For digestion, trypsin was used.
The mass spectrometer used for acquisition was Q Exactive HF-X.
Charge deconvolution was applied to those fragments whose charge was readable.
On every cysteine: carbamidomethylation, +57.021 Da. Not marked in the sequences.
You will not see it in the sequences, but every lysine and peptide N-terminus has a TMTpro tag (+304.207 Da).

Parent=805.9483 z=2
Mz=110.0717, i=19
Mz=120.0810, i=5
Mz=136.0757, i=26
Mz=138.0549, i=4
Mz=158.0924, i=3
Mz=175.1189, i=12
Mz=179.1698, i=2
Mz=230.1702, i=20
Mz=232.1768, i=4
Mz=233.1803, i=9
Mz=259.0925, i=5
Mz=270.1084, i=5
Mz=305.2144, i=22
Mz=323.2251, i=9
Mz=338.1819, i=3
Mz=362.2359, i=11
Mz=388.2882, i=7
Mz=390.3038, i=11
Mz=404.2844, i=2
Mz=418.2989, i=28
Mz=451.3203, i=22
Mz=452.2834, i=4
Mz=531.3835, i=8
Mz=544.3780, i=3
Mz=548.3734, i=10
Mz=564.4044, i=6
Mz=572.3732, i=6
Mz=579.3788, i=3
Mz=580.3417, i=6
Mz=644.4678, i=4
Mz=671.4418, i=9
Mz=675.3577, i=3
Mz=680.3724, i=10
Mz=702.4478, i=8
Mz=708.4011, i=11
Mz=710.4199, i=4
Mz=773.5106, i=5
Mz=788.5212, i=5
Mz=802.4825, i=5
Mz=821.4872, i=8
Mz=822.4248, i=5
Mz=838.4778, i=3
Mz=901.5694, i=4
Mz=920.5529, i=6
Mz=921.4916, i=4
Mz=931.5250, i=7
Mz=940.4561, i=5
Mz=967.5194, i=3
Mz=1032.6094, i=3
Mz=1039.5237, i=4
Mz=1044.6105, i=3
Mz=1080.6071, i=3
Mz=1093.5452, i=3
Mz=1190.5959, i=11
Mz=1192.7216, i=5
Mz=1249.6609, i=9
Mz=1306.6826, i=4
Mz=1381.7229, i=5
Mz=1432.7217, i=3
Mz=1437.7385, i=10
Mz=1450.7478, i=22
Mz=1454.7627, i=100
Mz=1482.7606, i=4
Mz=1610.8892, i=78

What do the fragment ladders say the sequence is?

The neutral mass of the precursor (m/z 805.9483, 2+) is 1609.882 Da.

Reading the y ions from the C-terminus, with water plus a proton (19.018) as the start:
y1 175.1189: +156.1011 = R
y2 338.1819: +163.0630 = Y
y? 680.3724: +342.1905 = a gap that could be R + W
y? 940.4561: +260.0837 = a gap that could be E + M
y? 1039.5237: +99.0676 = V
y? 1249.6609: +210.1372 = a gap that could be L/I + P
Intact peptide (MH+) less the final y ion: 361.23 = G with the terminal +304.21

From a start of one proton (1.007), the b ions read from the N-terminal end:
b1 362.2359: +361.2286 = G with the terminal +304.21
b3 572.3732: +210.1373 = a gap that could be L/I + P
b4 671.4418: +99.0686 = V
b5 802.4825: +131.0407 = M
b6 931.5250: +129.0425 = E
b7 1044.6105: +113.0855 = L/I

The complement of y 338.1819 lies 229.10 from b 1044.6105: a gap that could be Q + T

Reading, N- to C-terminus: G<210.1373>VMEL<229.10>YR (unresolved stretches are given as masses). Any L could be I.

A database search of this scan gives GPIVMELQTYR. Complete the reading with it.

210.1373 = PI (calculated 210.137)
229.10 = QT (calculated 229.106)
Calculated mass 1609.882 Da; observed 1609.882 Da.

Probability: 99%
What each peak is: 136.0757 imm. Y, 158.0924 y_1-NH3, 175.1189 y_1, 305.2144 tag ion, 338.1819 y_2, 362.2359 b_1, 544.3780 a_3, 572.3732 b_3, 671.4418 b_4, 680.3724 y_5, 802.4825 b_5, 931.5250 b_6, 940.4561 y_7, 1039.5237 y_8, 1044.6105 b_7, 1249.6609 y_10, 1610.8892 precursor